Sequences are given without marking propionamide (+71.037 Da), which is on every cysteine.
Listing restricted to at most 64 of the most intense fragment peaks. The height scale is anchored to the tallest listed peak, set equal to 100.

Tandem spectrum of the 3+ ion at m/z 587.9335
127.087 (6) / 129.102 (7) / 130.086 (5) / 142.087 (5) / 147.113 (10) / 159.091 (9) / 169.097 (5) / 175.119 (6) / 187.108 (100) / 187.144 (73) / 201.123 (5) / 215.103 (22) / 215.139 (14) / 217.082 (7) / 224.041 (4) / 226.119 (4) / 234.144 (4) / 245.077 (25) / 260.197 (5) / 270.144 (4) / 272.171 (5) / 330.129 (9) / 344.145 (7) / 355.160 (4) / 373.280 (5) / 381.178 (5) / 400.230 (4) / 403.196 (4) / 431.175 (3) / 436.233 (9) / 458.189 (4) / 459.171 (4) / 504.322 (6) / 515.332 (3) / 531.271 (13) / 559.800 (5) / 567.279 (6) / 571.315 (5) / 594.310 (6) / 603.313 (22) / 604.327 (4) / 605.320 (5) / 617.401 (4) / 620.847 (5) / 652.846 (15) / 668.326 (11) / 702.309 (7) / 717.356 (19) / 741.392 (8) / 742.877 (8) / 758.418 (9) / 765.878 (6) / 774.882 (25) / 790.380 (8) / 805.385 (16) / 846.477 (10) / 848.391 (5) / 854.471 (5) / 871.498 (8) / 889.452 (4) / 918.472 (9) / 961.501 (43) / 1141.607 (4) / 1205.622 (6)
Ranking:
1. APSVMN[Deamidated]GGAQMWMQPR	75%
2. APSVMNGGAQ[Deamidated]MWMQPR	5%
Observed mass: 1760.779 Da
Ions assigned, taking the likeliest candidate: 175.119 (y1) | 272.171 (y2) | 400.230 (y3) | 531.271 (y4) | 717.356 (y5) | 848.391 (y6) | 169.097 (b2) | 159.091 (imm(W))

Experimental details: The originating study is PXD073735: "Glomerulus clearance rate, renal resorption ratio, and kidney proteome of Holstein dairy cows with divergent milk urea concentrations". The sample was obtained from Bos taurus. Recorded for this sample: strain: German Holstein; material: kidney cortex and medulla; medium: total mixed ration, 15% crude protein. Protease for the digest: trypsin. The measurements were made on Q Exactive HF.